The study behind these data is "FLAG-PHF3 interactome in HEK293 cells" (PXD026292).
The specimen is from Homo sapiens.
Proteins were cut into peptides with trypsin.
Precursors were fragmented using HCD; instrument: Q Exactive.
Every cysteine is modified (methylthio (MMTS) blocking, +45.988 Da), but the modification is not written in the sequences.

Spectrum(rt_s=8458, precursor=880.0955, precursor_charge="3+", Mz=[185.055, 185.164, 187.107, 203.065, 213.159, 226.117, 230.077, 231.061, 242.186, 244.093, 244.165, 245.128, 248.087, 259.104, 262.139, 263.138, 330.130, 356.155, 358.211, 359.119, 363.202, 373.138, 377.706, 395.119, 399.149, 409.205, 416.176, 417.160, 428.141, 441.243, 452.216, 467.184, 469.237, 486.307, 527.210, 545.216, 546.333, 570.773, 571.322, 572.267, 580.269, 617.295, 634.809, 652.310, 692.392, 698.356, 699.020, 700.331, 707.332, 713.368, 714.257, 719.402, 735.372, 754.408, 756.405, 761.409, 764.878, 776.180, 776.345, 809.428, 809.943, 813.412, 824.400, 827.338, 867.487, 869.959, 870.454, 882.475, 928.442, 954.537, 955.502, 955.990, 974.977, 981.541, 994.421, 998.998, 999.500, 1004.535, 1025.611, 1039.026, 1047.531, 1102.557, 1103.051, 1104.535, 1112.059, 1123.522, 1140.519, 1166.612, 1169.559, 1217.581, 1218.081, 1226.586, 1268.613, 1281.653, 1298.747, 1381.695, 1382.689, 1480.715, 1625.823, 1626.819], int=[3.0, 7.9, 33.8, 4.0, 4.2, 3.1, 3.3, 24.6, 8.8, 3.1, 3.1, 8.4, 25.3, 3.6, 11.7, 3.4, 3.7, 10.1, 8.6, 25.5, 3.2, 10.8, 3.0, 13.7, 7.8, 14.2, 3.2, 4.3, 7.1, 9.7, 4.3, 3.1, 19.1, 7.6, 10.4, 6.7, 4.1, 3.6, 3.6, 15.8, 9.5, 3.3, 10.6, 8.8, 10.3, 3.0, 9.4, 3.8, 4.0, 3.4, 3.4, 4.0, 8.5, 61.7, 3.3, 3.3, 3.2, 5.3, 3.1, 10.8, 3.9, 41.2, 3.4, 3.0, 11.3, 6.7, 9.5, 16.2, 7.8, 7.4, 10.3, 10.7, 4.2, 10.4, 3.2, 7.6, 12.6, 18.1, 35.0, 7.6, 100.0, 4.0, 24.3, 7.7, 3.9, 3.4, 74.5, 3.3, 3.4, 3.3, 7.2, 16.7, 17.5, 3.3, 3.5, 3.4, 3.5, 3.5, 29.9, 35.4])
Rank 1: SVN(+0.98)DQPSGNLPFLKPDDIQYFDK (confidence 50%); SVNDQ(+0.98)PSGNLPFLKPDDIQYFDK (confidence 45%)
The peaks do not settle the modification site.
Source protein: Splicing factor 3B subunit 1 (SF3B1, O75533); Protein's organism: Homo sapiens; Neutral mass: 2637.265 Da
Marked peaks (best match): [(187.11, "b2"), (203.07, "int. N(+0.98)D-CO"), (226.12, "int. QP"), (231.06, "int. N(+0.98)D"), (242.19, "int. LK"), (244.09, "int. DQ"), (245.13, "int. PF"), (259.10, "int. SGN"), (262.14, "y2"), (330.13, "int. VN(+0.98)D"), (356.16, "int. PSGN"), (358.21, "int. LPF"), (359.12, "int. N(+0.98)DQ"), (399.15, "b4-H2O"), (409.21, "y3"), (417.16, "b4"), (469.24, "int. PSGNL"), (486.31, "int. PFLK"), (527.21, "b5-H2O"), (545.22, "b5"), (570.77, "y9 2+"), (572.27, "y4"), (634.81, "y10 2+"), (700.33, "y5"), (764.88, "y12 2+"), (813.41, "y6"), (869.96, "y14 2+"), (870.45, "y14 2+ isotope"), (928.44, "y7"), (955.50, "y16 2+"), (999.00, "y17 2+"), (999.50, "y17 2+ isotope"), (1039.03, "y18-NH3 2+"), (1047.53, "y18 2+"), (1102.56, "y19-H2O 2+"), (1103.05, "y19-NH3 2+"), (1140.52, "y9"), (1217.58, "y21-H2O 2+"), (1218.08, "y21-NH3 2+"), (1226.59, "y21 2+"), (1268.61, "y10"), (1381.70, "y11"), (1382.69, "y11 isotope"), (1480.72, "b14-H2O"), (1625.82, "y13"), (1626.82, "y13 isotope")]